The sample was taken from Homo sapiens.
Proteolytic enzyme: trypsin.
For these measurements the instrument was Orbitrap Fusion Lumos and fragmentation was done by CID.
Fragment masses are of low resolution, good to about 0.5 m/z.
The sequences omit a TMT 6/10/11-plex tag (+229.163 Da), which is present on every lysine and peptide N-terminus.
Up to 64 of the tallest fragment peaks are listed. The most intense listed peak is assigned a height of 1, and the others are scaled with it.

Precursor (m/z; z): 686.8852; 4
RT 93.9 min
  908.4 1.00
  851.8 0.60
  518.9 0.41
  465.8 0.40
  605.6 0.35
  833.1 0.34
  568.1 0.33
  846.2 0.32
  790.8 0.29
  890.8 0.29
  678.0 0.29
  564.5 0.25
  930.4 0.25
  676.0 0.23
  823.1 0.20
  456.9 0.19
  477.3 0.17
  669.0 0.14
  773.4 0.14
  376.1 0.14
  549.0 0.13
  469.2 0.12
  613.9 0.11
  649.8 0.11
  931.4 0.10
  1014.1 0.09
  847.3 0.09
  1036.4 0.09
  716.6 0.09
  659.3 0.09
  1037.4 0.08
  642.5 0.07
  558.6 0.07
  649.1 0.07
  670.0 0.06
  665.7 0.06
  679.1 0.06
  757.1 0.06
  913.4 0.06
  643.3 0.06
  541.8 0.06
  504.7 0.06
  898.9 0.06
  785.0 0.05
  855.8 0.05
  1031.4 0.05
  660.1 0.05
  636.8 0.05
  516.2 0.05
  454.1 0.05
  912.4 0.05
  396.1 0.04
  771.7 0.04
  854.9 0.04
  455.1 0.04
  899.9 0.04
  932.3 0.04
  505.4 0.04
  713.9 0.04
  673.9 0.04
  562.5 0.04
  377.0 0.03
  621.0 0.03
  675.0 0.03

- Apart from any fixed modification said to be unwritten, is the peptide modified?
  No, nothing to report.

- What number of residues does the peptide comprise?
  Its length is 21 residues.

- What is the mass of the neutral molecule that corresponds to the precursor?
  2743.512 Da [(m/z − 1.00728) × 4].

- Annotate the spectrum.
  376.1 y1 +K; 477.3 y2 +T; 833.1 y5 +DLQ; 930.4 y6 +P; 465.8 y6 2+; 713.9 y11 2+; 854.9 y14 2+ +PNA; 469.2 b6 2+; 1036.4 b7 +V; 518.9 b7 2+; 716.6 b11 2+; 773.4 b12 2+ +N; 823.1 b13 2+ +V; 851.8 b14 2+ +G; 908.4 b15 2+ +L; 1014.1 b17 2+ +PD; 912.4 y6-H2O; 913.4 y6-NH3; 377.0 y1 13C; 931.4 y6 13C

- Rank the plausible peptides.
  PHLDNMVPNALNVGLPDLQTK - high